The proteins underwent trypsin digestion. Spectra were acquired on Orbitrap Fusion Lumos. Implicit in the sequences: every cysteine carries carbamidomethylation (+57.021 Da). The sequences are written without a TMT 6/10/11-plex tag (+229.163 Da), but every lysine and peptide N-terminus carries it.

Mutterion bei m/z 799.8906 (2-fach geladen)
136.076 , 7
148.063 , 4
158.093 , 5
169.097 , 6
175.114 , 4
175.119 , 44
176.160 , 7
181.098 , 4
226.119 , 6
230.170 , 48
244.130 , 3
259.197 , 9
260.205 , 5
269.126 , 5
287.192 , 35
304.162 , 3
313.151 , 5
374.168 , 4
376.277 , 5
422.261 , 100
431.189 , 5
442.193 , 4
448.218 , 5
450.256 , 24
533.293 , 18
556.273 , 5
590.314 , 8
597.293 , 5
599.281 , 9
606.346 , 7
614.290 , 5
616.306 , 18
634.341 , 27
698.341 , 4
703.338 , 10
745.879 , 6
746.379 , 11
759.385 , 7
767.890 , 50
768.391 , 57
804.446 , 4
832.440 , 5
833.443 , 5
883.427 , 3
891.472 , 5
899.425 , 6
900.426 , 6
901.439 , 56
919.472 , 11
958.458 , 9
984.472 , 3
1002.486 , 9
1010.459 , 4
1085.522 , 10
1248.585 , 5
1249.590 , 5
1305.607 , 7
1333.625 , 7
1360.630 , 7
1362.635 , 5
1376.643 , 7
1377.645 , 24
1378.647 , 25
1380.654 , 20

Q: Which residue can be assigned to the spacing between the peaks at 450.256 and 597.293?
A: The step is 147.037; methionine (M) with oxidation has residue mass 147.035 and matches it.

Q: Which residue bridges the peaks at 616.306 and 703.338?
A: The two peaks differ by 87.032; this matches serine (S), residue mass 87.032.

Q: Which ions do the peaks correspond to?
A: 175.12 is y1 +R, 304.16 is y2 +E, 448.22 is y4 +GS, 616.31 is y6 +PA, 703.34 is y7 +S, 901.44 is y9 +PT, 1002.49 is y10 +T, 287.19 is b1 +G, 450.26 is b2 +Y, 597.29 is b3 +M[Oxidation], 698.34 is b4 +T, 158.09 is y1-NH3, 374.17 is y3-NH3, 431.19 is y4-NH3, 599.28 is y6-NH3, 883.43 is y9-H2O, 984.47 is y10-H2O, 1085.52 is y11-CH4SO, 1248.59 is y12-CH4SO, 533.29 is b3-CH4SO, 634.34 is b4-CH4SO, 832.44 is b6-CH4SO, 919.47 is b7-CH4SO, 259.20 is a1, 422.26 is a2, 767.89 is parent-CH4SO^2, 169.10 is internal PA, 226.12 is internal PAG, 313.15 is internal SPAG, 442.19 is internal PAGSE, 136.08 is imm Y, 230.17 is tag ion, 768.39 is parent-CH4SO^2 iso1, 833.44 is b6-CH4SO iso1, 1249.59 is y12-CH4SO iso1

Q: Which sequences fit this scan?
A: GYM[Oxidation]TPTSPAGSER (99%)

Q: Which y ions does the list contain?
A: y1, y2, y4, y6, y7, y9 and y10.

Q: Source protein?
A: Protein bassoon (Bsn, O88737), residues 1401 to 1413.

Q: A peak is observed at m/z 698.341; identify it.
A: The signal at m/z 698.341 is annotated b4: the first 4 residues (GYMT), charge 1+.

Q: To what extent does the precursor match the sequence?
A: Against the calculated m/z of 799.8877, the error is +3.6 ppm.